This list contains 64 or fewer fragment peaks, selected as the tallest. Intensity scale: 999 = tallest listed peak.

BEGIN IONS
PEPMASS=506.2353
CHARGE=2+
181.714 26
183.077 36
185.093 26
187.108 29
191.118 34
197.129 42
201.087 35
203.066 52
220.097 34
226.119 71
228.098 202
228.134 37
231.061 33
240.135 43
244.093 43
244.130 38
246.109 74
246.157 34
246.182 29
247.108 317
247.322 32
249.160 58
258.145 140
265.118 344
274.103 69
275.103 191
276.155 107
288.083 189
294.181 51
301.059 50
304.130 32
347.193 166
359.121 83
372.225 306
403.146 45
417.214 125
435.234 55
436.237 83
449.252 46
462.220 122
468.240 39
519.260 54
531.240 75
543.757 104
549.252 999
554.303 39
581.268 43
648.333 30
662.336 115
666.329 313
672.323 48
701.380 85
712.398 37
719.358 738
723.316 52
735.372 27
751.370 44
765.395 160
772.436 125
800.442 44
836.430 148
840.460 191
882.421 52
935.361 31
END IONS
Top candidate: EYGISDAEK - 99%
PTMs: none
Formula: C43H66N10O18
Calculated mass: 1010.4557 Da
Share of listed intensity explained: 46%
Bonds covered: 7 of 8
Organism: Saccharomyces cerevisiae
Matched peaks: 276.155 = y2 | 347.193 = y3 | 462.220 = y4 | 549.252 = y5 | 662.336 = y6 | 719.358 = y7 | 882.421 = y8 | 258.145 = y2-H2O | 531.240 = y5-H2O | 275.103 = b2-H2O | 265.118 = a2 | 183.077 = int AE-H2O | 201.087 = int AE | 203.066 = int SD | 274.103 = int SDA | 403.146 = int SDAE

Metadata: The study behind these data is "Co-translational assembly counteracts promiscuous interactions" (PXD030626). organism=Saccharomyces cerevisiae. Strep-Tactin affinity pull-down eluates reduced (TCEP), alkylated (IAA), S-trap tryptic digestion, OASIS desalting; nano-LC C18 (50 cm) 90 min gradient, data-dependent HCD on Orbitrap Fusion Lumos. The sample: material: affinity pull-down eluate. Digest: trypsin. Source instrument: Orbitrap Fusion Lumos. Processing: isotope clusters collapsed and converted to charge 1; other peaks left as measured.